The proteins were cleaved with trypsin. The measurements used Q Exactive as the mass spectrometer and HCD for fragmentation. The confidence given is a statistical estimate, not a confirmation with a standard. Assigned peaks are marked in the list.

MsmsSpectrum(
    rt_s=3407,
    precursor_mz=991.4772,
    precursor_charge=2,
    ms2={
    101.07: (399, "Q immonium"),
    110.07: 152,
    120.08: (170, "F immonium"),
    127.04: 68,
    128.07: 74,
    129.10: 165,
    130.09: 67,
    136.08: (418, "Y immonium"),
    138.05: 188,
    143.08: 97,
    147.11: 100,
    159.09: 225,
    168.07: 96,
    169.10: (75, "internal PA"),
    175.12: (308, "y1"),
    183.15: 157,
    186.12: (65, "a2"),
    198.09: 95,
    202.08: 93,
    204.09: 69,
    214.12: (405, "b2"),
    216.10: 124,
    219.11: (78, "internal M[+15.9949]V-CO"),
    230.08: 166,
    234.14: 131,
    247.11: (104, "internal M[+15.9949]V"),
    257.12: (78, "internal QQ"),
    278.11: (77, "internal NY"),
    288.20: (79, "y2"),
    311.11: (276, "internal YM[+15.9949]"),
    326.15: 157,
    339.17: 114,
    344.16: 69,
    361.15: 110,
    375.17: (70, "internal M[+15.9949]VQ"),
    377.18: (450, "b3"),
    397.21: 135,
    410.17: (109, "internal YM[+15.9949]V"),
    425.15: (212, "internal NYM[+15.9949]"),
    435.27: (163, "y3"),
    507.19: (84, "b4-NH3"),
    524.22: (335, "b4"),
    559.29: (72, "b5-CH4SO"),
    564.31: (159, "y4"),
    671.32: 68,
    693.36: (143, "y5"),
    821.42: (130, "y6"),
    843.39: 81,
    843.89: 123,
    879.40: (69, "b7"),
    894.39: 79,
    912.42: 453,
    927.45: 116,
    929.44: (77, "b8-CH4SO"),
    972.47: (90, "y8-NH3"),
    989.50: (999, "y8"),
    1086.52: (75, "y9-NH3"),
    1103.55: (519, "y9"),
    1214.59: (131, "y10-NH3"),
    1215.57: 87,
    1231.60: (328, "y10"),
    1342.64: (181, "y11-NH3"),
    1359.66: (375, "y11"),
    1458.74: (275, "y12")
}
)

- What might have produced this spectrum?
  VNYM[+15.9949]VQQNPAQEEFIR (0.99)